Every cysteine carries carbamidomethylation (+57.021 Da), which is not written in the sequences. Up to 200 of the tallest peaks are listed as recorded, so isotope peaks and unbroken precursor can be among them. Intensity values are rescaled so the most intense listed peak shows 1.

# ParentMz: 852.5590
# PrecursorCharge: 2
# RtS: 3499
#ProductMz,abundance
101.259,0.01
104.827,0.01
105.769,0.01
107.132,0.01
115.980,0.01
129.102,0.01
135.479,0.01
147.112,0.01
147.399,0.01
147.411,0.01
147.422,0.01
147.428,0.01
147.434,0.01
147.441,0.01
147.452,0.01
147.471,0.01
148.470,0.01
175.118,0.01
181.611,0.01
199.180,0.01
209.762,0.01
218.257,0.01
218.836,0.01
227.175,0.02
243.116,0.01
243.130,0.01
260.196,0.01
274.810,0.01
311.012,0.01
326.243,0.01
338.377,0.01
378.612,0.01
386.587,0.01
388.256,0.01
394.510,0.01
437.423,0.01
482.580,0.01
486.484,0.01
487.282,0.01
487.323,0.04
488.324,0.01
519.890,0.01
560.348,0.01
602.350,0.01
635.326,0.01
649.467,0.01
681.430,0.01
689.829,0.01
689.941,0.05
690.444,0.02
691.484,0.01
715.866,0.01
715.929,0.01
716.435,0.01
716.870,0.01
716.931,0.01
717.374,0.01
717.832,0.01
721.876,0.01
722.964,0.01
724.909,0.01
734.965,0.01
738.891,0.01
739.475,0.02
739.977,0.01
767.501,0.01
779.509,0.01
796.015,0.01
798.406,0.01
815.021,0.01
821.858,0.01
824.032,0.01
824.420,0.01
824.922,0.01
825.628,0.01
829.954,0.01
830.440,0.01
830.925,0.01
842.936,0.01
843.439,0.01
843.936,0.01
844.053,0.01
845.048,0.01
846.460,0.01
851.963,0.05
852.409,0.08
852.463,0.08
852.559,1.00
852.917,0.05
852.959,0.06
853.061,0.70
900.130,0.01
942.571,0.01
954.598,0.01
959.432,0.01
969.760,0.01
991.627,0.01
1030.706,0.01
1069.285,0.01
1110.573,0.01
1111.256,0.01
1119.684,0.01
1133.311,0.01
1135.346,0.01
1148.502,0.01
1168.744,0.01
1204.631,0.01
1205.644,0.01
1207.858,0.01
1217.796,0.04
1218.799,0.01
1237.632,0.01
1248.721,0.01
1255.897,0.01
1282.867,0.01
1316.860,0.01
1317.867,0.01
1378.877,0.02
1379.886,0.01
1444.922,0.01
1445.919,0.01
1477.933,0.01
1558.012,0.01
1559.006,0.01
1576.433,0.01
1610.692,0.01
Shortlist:
1) IIVPILIRIADVQIK (confidence 0.99)
Modified residues: none
Chemical formula: C81H146N20O19
Calculated monoisotopic mass: 1703.1073 Da
Precursor error: -2.3 ppm
Matched intensity: 78%
Bonds covered: 11 of 14
Precursor neutral mass: 1703.103 Da
Order taken from the database: P4-I5, R8-A10
Annotation: 147.112 = y1 +K, 260.196 = y2 +I, 388.256 = y3 +Q, 487.323 = y4 +V, 602.350 = y5 +D, 942.571 = y8 +RIA, 1168.744 = y10 +LI, 1378.877 = y12 +PI, 689.941 = y12++, 1477.933 = y13 +V, 739.475 = y13++, 796.015 = y14++ +I, 227.175 = b2 +II, 326.243 = b3 +V, 649.467 = b6 +PIL, 1217.796 = b11, 1316.860 = b12 +V, 1444.922 = b13 +Q, 722.964 = b13++, 1558.012 = b14 +I, 779.509 = b14++, 129.102 = y1-H2O, 681.430 = y12-NH3++, 199.180 = a2, 844.053 = p-NH3++, 852.559 = p++, 488.324 = y4 iso1, 690.444 = y12++ iso1, 739.977 = y13++ iso1, 853.061 = p++ iso1, 1218.799 = b11 iso1, 1317.867 = b12 iso1, 1379.886 = y12 iso1, 1445.919 = b13 iso1, 1559.006 = b14 iso1

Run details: Conditions of this sample: run type: standard. Fragmentation used: HCD. No biological sample was used; the peptides were synthesised.